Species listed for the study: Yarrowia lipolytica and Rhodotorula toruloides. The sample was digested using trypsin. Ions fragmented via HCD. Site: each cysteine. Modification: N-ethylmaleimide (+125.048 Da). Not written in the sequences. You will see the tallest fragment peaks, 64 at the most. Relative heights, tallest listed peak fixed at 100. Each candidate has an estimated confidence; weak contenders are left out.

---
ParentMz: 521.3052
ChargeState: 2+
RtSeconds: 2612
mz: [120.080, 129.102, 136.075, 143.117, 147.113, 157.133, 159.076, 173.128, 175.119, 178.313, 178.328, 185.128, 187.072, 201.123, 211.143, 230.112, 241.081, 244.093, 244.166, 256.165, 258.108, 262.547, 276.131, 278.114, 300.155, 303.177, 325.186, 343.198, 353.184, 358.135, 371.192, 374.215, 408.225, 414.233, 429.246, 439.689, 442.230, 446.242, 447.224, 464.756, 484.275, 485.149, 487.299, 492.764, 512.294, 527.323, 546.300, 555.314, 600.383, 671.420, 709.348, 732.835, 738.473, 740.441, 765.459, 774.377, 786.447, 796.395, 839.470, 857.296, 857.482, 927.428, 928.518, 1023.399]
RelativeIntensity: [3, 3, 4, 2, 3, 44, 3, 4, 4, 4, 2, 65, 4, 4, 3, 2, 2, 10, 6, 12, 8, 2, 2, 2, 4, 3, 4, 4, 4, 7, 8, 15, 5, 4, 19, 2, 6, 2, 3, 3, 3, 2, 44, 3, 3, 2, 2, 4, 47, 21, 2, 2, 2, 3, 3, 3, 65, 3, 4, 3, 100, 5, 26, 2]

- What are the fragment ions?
  * 175.119 = y1
* 303.177 = y2
* 374.215 = y3
* 487.299 = y4
* 600.383 = y5
* 671.420 = y6
* 786.447 = y7
* 857.482 = y8
* 429.246 = y8(2+)
* 928.518 = y9
* 185.128 = b2
* 256.165 = b3
* 371.192 = b4
* 442.230 = b5
* 555.314 = b6
* 353.184 = b4-H2O
* 157.133 = a2
* 343.198 = a4
* 414.233 = a5
* 159.076 = int AN(+0.98)-CO
* 187.072 = int AN(+0.98)
* 258.108 = int AAN(+0.98)
* 300.155 = int N(+0.98)AI

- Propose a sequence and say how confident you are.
  1. LAAN(+0.98)AILAQR: 99%

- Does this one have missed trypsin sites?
  Zero missed sites.

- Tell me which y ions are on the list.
  y1, y2, y3, y4, y5, y6, y7, y8 and y9.

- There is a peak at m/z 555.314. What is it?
  The signal at m/z 555.314 is annotated b6: the first 6 residues (LAANAI), charge 1+.